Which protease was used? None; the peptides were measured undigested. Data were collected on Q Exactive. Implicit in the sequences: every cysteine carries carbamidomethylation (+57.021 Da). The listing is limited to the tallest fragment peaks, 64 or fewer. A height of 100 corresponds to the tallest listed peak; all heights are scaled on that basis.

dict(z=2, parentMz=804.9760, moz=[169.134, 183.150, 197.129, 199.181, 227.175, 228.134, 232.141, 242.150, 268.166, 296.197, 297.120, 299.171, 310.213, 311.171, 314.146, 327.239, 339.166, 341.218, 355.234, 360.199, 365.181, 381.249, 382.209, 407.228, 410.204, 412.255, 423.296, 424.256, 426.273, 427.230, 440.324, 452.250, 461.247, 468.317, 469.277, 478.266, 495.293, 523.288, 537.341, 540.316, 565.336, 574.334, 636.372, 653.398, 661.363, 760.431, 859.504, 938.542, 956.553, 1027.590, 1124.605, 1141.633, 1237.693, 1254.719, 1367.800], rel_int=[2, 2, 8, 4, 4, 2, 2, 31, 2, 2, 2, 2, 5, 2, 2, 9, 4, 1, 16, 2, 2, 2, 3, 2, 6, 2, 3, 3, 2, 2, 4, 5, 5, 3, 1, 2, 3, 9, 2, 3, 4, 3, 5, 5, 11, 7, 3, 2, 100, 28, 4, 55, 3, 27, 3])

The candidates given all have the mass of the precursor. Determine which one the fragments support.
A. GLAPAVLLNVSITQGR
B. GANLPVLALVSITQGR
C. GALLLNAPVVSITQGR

C (GALLLNAPVVSITQGR).

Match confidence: confident
Explained peaks:
- 956.553: y9
- 1141.633: y11
- 242.150: b3
- 1027.590: y10
- 1254.719: y12
- 355.234: b4
- 661.363: y6
- 327.239: a4
- 197.129: int PV
- 760.431: y7
- 636.372: b7-NH3
- 461.247: y4
- 653.398: b7
- 1124.605: y11-NH3
- 440.324: a5
- 565.336: b6-NH3
- 227.175: int LL
- 199.181: int LL-CO
- 1237.693: y12-NH3
- 382.209: int NAPV
- 859.504: y8
- 574.334: y5
- 1367.800: y13
- 468.317: b5
- 228.134: int LN
- 169.134: int PV-CO
- 232.141: y2
- 412.255: int LLNA
- 299.171: int LNA
- 268.166: int APV
- 296.197: int PVV
- 360.199: y3
- 938.542: y9-H2O
- 341.218: int LLN